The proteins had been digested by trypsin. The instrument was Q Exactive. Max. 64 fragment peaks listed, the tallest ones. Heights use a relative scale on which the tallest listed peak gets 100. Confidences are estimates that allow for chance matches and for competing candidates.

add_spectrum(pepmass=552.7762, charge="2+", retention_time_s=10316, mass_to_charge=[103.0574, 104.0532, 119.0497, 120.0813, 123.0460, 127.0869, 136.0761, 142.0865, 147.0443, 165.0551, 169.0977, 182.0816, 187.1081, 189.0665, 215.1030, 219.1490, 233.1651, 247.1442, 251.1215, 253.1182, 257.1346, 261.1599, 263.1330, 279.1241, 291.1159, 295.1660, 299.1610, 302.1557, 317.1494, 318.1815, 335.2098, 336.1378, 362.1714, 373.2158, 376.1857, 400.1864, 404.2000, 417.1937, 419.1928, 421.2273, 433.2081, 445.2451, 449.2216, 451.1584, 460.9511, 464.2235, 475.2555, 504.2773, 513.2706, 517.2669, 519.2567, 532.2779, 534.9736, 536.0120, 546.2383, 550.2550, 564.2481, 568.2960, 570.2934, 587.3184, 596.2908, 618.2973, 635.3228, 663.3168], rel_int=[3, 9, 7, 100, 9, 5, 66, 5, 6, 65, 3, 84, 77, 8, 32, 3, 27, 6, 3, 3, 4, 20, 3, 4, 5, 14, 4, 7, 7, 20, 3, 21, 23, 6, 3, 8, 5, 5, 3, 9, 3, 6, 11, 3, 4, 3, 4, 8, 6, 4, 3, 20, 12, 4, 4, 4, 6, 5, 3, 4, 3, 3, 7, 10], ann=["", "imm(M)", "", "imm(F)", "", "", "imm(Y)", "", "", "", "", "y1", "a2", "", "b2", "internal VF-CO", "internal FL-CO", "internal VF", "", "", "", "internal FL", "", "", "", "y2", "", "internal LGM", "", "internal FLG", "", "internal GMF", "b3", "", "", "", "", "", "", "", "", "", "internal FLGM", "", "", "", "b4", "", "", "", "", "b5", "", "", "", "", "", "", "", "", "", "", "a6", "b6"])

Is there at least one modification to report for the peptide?
Nope.

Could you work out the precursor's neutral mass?
With 1.00728 as the proton mass, (m/z − 1.00728) × 2 = 1103.538 Da.

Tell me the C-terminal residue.
Y, tyrosine.

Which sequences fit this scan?
1) DVFLGMFLY (confidence 99%)